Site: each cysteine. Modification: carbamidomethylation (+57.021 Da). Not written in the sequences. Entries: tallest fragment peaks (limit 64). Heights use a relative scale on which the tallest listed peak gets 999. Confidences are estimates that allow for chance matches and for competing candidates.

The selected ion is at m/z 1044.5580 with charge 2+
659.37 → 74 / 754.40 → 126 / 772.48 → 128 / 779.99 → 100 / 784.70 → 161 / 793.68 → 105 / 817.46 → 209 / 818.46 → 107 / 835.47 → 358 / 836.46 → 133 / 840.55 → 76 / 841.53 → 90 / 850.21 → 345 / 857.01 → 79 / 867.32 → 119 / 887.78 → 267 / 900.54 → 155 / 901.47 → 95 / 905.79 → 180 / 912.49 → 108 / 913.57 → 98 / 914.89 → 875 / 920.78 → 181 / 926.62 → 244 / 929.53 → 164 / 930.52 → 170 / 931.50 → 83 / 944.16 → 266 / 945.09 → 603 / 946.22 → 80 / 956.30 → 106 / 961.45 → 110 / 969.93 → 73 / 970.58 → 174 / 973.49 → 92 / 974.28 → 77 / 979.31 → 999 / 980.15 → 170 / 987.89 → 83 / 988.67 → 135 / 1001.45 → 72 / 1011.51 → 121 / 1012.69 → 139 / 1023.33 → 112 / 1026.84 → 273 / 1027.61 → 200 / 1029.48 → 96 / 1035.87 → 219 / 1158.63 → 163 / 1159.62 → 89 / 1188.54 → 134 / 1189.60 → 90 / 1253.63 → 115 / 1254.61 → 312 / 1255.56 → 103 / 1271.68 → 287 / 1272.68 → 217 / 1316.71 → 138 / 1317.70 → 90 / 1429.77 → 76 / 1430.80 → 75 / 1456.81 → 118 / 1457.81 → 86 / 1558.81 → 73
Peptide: AKDSEKLKEEIGKELEEL - 99%
Mods: none; Formula: C90H154N22O34; Calculated mass: 2087.0998 Da; Error: +0.8 ppm; Cleavages seen: 11 of 17; From protein: Apolipoprotein A-IV (APOA4, P06727); Taxon: Homo sapiens; Neutral mass: 2087.101 Da; Order not fixed by the main ion series: A1-K2, D3-K6, G12-K13, E14-L15
Annotated peaks: 817.46 -> y7, 930.52 -> y8, 1188.54 -> y10, 1316.71 -> y11, 1429.77 -> y12, 945.09 -> y16 2+, 659.37 -> b6, 772.48 -> b7, 900.54 -> b8, 1029.48 -> b9, 1158.63 -> b10, 1271.68 -> b11, 1456.81 -> b13, 850.21 -> b15 2+, 914.89 -> b16 2+, 979.31 -> b17 2+, 912.49 -> y8-H2O, 754.40 -> b7-H2O, 1011.51 -> b9-H2O, 1253.63 -> b11-H2O, 1254.61 -> b11-NH3, 818.46 -> y7 isotope, 901.47 -> b8 isotope, 931.50 -> y8 isotope, 1159.62 -> b10 isotope, 1189.60 -> y10 isotope, 1255.56 -> b11-NH3 isotope, 1272.68 -> b11 isotope, 1317.70 -> y11 isotope, 1430.80 -> y12 isotope, 1457.81 -> b13 isotope

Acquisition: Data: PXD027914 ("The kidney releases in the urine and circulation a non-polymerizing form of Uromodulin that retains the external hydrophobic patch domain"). Taxonomy: Homo sapiens. The study asks whether a non-polymerizing form of uromodulin that keeps the external hydrophobic patch (THP+EHP) exists in urine and serum. Uromodulin was immunoprecipitated from human urine (after removing polymerizing THP) or from serum and digested with trypsin or chymotrypsin to map its C terminus by LC-MS/MS with different fragmentation modes. Sample details: method: Orbitrap Fusion Lumos, chymotrypsin digest, CID. Protein digestion was performed with chymotrypsin. Ions fragmented via CID. Expect fragment mass errors of up to 0.5 m/z.